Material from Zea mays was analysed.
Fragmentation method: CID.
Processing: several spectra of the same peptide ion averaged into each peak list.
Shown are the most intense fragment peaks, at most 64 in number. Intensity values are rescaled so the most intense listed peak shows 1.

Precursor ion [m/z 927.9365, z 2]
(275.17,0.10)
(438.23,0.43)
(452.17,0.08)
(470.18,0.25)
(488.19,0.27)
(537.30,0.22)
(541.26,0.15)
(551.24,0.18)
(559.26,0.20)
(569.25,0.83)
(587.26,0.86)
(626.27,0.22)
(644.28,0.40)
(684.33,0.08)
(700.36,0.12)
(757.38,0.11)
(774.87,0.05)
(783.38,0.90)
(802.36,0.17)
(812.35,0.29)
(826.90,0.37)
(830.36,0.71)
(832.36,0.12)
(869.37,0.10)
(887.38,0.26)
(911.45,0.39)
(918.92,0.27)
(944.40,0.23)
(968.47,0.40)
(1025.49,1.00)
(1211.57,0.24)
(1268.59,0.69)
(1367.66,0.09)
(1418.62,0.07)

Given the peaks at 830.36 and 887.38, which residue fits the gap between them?
The residue matching the gap of 57.02 is glycine (G), residue mass 57.02.

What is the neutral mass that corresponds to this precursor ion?
The expression (m/z − 1.00728) × 2 evaluates to 1853.858 Da.

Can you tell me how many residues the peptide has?
Peptide length = 18 residues.

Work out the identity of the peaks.
275.17 (y2) | 438.23 (y3) | 537.30 (y4) | 700.36 (y5) | 757.38 (y6) | 911.45 (y8) | 968.47 (y9) | 1025.49 (y10) | 1211.57 (y11) | 1268.59 (y12) | 1367.66 (y13) | 684.33 (y13++) | 783.38 (y15++) | 826.90 (y16++) | 488.19 (b5) | 587.26 (b6) | 644.28 (b7) | 830.36 (b8) | 887.38 (b9) | 944.40 (b10) | 470.18 (b5-H2O) | 569.25 (b6-H2O) | 626.27 (b7-H2O) | 812.35 (b8-H2O) | 869.37 (b9-H2O) | 559.26 (a6) | 802.36 (a8) | 918.92 (precursor-H2O++)

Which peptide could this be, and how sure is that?
SDSPTVGWGGPGGYVYQK (0.99)

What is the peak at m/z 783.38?
The identity of the m/z 783.38 peak is y15++: the last 15 residues (PTVGWGGPGGYVYQK), charge 2+.